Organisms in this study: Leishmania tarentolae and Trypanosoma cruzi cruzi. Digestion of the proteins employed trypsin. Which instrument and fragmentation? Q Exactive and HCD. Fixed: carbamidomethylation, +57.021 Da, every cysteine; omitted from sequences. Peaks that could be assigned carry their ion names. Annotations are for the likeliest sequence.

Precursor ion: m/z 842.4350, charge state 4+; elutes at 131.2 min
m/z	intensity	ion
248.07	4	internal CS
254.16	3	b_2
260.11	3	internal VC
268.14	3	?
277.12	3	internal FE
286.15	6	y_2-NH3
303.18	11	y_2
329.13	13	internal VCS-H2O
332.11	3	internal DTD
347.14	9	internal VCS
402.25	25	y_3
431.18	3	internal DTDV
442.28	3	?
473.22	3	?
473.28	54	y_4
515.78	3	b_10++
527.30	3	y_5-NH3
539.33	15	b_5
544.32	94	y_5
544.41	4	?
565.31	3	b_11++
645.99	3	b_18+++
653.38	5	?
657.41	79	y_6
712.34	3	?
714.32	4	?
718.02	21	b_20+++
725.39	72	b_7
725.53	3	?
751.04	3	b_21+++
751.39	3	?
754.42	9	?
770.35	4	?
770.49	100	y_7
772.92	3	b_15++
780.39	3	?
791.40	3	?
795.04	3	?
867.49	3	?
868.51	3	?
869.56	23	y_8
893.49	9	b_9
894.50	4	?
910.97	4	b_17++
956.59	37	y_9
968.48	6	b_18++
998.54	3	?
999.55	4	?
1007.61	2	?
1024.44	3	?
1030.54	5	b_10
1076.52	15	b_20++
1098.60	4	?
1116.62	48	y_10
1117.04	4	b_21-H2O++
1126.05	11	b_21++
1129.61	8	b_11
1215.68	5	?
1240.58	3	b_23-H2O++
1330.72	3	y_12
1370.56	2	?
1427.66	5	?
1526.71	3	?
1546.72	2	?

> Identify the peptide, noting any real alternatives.
RPLATADPAHVKATDFEDTDVCSVLLAAVQR [0.99]

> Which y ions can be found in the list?
y2, y3, y4, y5, y6, y7, y8, y9, y10 and y12.

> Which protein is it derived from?
Uncharacterized protein (LtaPh_1504100, A0A640KC04, Leishmania tarentolae), residues 261 to 291.

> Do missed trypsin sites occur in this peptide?
Missed sites: 1, after K12.